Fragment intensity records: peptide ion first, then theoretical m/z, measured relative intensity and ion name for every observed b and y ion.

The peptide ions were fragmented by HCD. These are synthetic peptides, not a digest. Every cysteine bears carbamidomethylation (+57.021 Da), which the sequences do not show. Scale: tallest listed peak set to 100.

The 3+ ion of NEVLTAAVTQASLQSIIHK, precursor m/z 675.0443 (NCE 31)
147.113	33	y1
244.093	100	b2
284.172	17	y2
343.161	71	b3
397.256	9	y3
597.372	13	y5
613.349	15	y11^2
662.883	14	y12^2
698.401	33	y13^2
725.430	14	y6
733.920	18	y14^2
784.444	61	y15^2
838.515	14	y7
840.986	36	y16^2
890.520	22	y17^2
925.547	37	y8
996.584	33	y9
1124.642	21	y10
1225.690	51	y11
1324.758	15	y12

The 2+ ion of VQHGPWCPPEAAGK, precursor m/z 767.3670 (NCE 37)
147.113	15	y1
204.134	27	y2
228.134	6	b2
275.171	6	y3
346.208	6	y4
365.193	18	b3
475.251	5	y5
572.304	9	y6
653.803	8	y12^2
669.357	100	y7
829.387	8	y8
865.377	16	b7
1112.519	15	y10
1169.541	14	y11

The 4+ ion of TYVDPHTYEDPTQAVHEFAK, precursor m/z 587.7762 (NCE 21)
147.113	3	y1
265.118	28	b2
364.187	3	b3
479.214	23	b4
564.296	7	y10^2
591.613	4	y15^3
623.964	100	y16^3
662.306	7	y17^3
686.331	3	y12^2
695.329	84	y18^3
749.683	6	y19^3
767.862	3	y13^2
801.425	3	y7
818.386	6	y14^2
929.484	1	y8

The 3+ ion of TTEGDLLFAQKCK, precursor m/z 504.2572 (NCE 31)
147.113	10	y1
203.103	26	b2
282.152	1	y4^2
307.143	10	y2
317.671	3	y5^2
391.205	11	y6^2
435.238	7	y3
447.747	6	y7^2
504.289	100	y8^2
561.802	5	y9^2
563.297	8	y4
590.313	33	y10^2
634.334	25	y5
654.834	55	y11^2
705.358	20	y12^2
781.403	34	y6
894.487	11	y7
1007.571	2	y8
1179.619	3	y10